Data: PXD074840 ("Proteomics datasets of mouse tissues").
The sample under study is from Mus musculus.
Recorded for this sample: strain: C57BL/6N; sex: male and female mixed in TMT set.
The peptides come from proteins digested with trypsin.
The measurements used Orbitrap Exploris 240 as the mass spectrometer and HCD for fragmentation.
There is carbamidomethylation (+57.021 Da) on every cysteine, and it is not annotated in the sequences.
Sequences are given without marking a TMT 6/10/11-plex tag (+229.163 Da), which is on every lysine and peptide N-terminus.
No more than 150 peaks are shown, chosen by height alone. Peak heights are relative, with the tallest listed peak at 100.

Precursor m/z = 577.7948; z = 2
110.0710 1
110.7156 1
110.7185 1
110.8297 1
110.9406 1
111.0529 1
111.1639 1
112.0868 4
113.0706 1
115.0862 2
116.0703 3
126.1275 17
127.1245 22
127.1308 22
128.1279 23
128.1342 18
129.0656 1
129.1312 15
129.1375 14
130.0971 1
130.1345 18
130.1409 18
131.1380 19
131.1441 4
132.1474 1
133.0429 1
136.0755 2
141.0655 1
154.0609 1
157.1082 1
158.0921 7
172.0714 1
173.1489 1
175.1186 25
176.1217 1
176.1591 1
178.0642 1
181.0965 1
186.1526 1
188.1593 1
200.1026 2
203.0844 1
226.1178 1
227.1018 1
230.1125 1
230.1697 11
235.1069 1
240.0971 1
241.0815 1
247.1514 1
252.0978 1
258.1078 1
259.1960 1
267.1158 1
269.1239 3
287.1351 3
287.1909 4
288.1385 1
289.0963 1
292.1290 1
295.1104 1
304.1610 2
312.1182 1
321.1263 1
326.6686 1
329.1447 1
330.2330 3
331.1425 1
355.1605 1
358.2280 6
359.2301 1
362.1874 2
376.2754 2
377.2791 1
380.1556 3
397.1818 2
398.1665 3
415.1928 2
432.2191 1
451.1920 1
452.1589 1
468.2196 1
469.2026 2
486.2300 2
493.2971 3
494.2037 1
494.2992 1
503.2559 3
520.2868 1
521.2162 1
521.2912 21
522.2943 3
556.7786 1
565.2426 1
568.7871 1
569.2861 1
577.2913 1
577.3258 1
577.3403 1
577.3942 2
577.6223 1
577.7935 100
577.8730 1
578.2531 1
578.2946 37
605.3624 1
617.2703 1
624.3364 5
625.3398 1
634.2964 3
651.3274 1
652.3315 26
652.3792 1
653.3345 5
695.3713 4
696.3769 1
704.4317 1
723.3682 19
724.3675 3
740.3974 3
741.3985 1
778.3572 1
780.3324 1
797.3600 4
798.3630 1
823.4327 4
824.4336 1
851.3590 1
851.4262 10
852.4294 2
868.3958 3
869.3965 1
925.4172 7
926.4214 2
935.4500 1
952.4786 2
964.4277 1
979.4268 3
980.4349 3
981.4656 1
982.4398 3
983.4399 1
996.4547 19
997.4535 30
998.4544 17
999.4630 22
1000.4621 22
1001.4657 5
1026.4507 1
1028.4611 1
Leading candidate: GAYMAQER - 0.99
Modifications: only the fixed ones; Formula: C46[13C]4H80N13[15N]O15S; Theoretical neutral mass: 1153.5753 Da; Share of listed intensity explained: 72%; Bond coverage: 7 of 7; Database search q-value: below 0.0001; Source protein: Proline dehydrogenase 1, mitochondrial (Prodh, Q9WU79); Residues: 443-450; Neutral mass: 1153.575 Da; Residues whose order the peaks leave open: none
Marked peaks: Imm-R-NH3 112.09, tag reporter 126.13, tag reporter 127.12, tag reporter 127.13, tag reporter 128.13, tag reporter 128.13, tag reporter 129.13, tag reporter 129.14, tag reporter 130.13, tag reporter 130.14, tag reporter 131.14, tag reporter 131.14, tag reporter isotope 132.15, Imm-Y 136.08, y1-H2O 157.11, y1-NH3 158.09, y1 175.12, y1 isotope 176.12, internal AQ 200.10, internal MA 203.08, internal QE-CO 230.11, cleaved tag 230.17, internal AY 235.11, internal QE-H2O 240.10, internal QE 258.11, a1 259.20, internal YM-CO 267.12, y2-NH3 287.14, b1 287.19, y2-NH3 isotope 288.14, internal YM 295.11, y2 304.16, internal AQE 329.14, a2 330.23, internal MAQ 331.14, b2 358.23, b2 isotope 359.23, y3-NH3 415.19, y3 432.22, y4-NH3 486.23, a3 493.30, internal YMAQ 494.20, a3 isotope 494.30, y4 503.26, b3 521.29, b3 isotope 522.29, precursor-H2O^2+ 568.79, precursor-H2O^2+ isotope 569.29, precursor^2+ 577.79, precursor^2+ isotope 578.29, y5-NH3 617.27, a4 624.34, a4 isotope 625.34, y5 634.30, b4 652.33, b4 isotope 653.33, a5 695.37, a5 isotope 696.38, b5 723.37, b5 isotope 724.37, y6-NH3 780.33, y6 797.36, y6 isotope 798.36, a6 823.43, a6 isotope 824.43, b6 851.43, b6 isotope 852.43, y7 868.40, y7 isotope 869.40